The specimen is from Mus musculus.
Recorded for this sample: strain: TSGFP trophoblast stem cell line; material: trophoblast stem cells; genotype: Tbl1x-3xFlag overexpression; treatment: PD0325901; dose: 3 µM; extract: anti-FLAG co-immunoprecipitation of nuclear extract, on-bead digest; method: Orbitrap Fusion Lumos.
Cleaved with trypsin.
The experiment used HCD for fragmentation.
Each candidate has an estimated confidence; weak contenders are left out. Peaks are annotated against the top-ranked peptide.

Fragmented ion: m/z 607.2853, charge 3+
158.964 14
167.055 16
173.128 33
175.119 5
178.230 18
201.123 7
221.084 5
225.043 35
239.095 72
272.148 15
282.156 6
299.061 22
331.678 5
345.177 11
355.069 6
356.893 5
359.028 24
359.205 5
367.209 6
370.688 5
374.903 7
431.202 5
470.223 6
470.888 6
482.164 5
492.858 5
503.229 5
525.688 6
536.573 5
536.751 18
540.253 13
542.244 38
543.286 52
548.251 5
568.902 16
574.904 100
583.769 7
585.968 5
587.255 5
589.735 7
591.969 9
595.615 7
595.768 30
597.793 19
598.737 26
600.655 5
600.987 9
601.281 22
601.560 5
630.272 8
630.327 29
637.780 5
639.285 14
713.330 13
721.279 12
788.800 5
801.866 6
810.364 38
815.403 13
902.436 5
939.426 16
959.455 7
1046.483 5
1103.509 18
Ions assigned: y1 +R 175.119, y3 +PS 359.205, y5 +PS 543.286, y5^2 272.148, y6 +S 630.327, y8 +GQ 815.403, y9 +S 902.436, y10 +G 959.455, y11 +S 1046.483, y12 +G 1103.509, y15^2 +GQH 713.330, y17^2 +GH 810.364, b2 +SL 201.123, b9^2 431.202, b11^2 +GS 503.229, b13^2 +GQ 595.768, b14^2 +S 639.285, y7-H2O^2 370.688, b13-NH3^2 587.255, b14-H2O^2 630.272, a2 173.128, precursor-H2O^3 601.281
Peptide candidates:
1) SLGHGQHGSGSGQSPSPSR (99%)
Mods: none | Formula: C72H114N28O28 | Calculated mass: 1818.8357 Da | Mass error: -0.9 ppm | Bond coverage: 11 of 18 | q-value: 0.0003 | Cleavage: one end was not made by the enzyme | Order taken from the database: S1-L2, G3-H4, G5-H7, G12-Q13, P15-S16, P17-S18